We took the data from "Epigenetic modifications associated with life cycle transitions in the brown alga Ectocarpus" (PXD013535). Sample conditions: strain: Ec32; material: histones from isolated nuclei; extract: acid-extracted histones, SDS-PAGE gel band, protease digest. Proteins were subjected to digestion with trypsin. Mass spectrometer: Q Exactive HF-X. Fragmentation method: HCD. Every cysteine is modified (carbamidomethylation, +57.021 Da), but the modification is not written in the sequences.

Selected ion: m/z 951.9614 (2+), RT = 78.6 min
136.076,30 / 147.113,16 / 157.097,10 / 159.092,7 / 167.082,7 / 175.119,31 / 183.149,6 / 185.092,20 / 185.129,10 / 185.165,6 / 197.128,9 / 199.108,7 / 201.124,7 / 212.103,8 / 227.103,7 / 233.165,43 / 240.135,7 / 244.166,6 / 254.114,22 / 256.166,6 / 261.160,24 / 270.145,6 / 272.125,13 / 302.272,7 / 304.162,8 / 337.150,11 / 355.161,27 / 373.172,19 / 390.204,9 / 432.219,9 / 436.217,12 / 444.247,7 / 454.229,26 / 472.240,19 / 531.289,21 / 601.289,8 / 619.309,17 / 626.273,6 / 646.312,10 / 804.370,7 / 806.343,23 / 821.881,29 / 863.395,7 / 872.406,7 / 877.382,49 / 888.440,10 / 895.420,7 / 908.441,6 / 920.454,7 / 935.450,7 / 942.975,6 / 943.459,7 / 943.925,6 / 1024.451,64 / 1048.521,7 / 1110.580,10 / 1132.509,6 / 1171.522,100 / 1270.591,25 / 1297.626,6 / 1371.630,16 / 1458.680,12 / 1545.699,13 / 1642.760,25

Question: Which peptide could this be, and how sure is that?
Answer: IFPSSTVFFACDVQER [high, 99%]

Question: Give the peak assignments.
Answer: y1 = 175.12, y2 = 304.16, y3 = 432.22, y4 = 531.29, y5 = 646.31, y6 = 806.34, y7 = 877.38, y8 = 1024.45, y9 = 1171.52, y10 = 1270.59, y11 = 1371.63, y12 = 1458.68, y13 = 1545.70, y14 = 1642.76, y14++ = 821.88, y15++ = 895.42, b2 = 261.16, a2 = 233.17, internal PS-CO = 157.10, internal PS-H2O = 167.08, internal PS = 185.09, internal TV = 201.12, internal PSS-H2O = 254.11, internal PSS = 272.13, internal PSST = 373.17, internal PSSTV = 472.24, internal PSSTVF = 619.31

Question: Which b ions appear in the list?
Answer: b2.

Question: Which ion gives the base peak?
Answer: Ion y9 is the peak at m/z 1171.522: the last 9 residues (FFACDVQER), charge 1+.